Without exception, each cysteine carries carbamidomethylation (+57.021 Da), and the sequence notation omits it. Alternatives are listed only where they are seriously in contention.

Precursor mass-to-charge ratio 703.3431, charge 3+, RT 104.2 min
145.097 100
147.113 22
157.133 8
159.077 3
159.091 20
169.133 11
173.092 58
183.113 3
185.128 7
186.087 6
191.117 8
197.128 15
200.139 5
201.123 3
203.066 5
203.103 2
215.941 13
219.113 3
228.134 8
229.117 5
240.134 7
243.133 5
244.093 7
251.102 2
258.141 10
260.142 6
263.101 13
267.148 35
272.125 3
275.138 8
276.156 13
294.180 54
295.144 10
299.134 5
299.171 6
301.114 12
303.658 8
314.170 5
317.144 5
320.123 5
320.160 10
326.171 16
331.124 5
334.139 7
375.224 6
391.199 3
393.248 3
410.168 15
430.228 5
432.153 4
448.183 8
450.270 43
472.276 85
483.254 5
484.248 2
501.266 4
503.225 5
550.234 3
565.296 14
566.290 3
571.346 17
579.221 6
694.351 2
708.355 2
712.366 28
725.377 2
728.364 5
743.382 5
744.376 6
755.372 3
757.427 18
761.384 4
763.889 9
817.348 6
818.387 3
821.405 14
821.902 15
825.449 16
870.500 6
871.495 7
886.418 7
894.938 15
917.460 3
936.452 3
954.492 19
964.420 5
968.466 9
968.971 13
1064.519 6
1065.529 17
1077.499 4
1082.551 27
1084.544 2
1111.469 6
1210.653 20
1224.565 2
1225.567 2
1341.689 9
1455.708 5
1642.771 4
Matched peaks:
y1 +K 147.113
y2 +F 294.180
y3 +V 393.248
y3 2+ 197.128
y4 +G 450.270
y5 +D 565.296
y6 +F 712.366
y7 +I 825.449
y8 +E 954.492
y9 +Q 1082.551
y10 +K 1210.653
y11 +M 1341.689
y12 2+ +N 728.364
y13 2+ +A 763.889
y14 2+ +D 821.405
y15 2+ +F 894.938
y16 2+ +F 968.466
b2 +TA 173.092
b3 +F 320.160
y6-H2O 694.351
y9-NH3 1065.529
y13-NH3 2+ 755.372
y15-NH3 2+ 886.418
a2 145.097
int. AN 186.087
int. AF-CO 191.117
int. AF 219.113
int. EI 243.133
int. MK 260.142
int. FD 263.101
int. FF-CO 267.148
int. DGV 272.125
int. FF 295.144
int. DAN 301.114
int. FDG 320.123
int. FDA 334.139
int. FFD 410.168
int. DANM 432.153
int. FDAN 448.183
y14 2+ M+1 821.902
y16 2+ M+1 968.971
Leading candidate: TAFFDANMKQEIFDGVFK (0.99)
Elemental formula: C98H142N22O28S
Precursor mass error: -0.5 ppm
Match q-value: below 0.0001
Protein's organism: Streptococcus mutans
Measured neutral mass: 2107.007 Da
Likely also present: TTNLALEYSDQLWVPVEK (3+, m/z 702.70): b2 203.103, y2 276.156, b3 317.144, y3 375.224, b4 430.228, y4 472.276, b5 501.266, y5 571.346, y6 757.427

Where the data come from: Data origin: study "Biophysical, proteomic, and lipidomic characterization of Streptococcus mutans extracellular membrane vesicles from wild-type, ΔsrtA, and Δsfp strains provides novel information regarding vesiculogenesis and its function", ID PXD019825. organism=Streptococcus mutans serotype C. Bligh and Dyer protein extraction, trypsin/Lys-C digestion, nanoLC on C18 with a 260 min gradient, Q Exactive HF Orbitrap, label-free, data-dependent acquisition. The sample: material: cytoplasmic membrane; medium: Terleckyj defined medium; genotype: wild type. The proteins had been digested by trypsin. These spectra were measured on Q Exactive HF.